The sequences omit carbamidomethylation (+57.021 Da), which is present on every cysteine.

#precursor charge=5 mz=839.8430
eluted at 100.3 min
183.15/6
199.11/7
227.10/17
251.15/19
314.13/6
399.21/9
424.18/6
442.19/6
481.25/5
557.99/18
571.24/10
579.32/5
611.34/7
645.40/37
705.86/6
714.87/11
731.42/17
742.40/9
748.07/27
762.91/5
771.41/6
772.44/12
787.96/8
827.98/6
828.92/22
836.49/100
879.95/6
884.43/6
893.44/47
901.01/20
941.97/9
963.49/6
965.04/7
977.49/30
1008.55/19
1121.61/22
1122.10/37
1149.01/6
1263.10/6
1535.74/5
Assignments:
  645.40 y11++
  731.42 y13++
  787.96 y14++
  836.49 y15++
  557.99 y15+++
  901.01 y16++
  965.04 y17++
  1008.55 y18++
  1121.61 y20++
  748.07 y20+++
  251.15 b2
  579.32 b5
  714.87 b13++
  771.41 b14++
  828.92 b15++
  893.44 b16++
  941.97 b17++
  977.49 b18++
  827.98 y15-NH3++
  705.86 b13-H2O++
  884.43 b16-H2O++
  199.11 int(EP-CO)
  227.10 int(EP)
  314.13 int(PES)
  442.19 int(PESQ)
  571.24 int(PESQE)
  1122.10 y20++ isotope
First choice: LHSQLSGRLDSFSLDEPAPESQEPIGDGPFFIGRVLRK (90%)
Modified residues: none
Formula: C187H292N52O58
Theoretical neutral mass: 4194.1498 Da
Error: +6.9 ppm
Matched intensity: 86%
Cleavages seen: 15 of 37
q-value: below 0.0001
Organism: Trichoplusia ni
Residues whose order the peaks leave open: L1-H2, S3-L5, S6-S13, P19-E20, G26-D27, G28-K38

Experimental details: Sample species: Trichoplusia ni. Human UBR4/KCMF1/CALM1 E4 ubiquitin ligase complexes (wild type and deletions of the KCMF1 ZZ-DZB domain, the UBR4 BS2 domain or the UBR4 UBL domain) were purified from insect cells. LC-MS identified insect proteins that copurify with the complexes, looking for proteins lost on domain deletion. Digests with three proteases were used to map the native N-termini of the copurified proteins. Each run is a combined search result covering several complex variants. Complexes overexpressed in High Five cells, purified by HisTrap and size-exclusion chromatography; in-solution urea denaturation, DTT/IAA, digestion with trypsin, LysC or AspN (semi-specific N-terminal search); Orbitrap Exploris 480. Experimental condition: strain: High Five cells; material: purified recombinant human UBR4/KCMF1/CALM1 complex with copurified insect proteins; extract: HisTrap affinity and size-exclusion purification. Enzyme used for proteolysis: trypsin. The mass spectrometer used was Orbitrap Exploris 480, with HCD as the fragmentation method.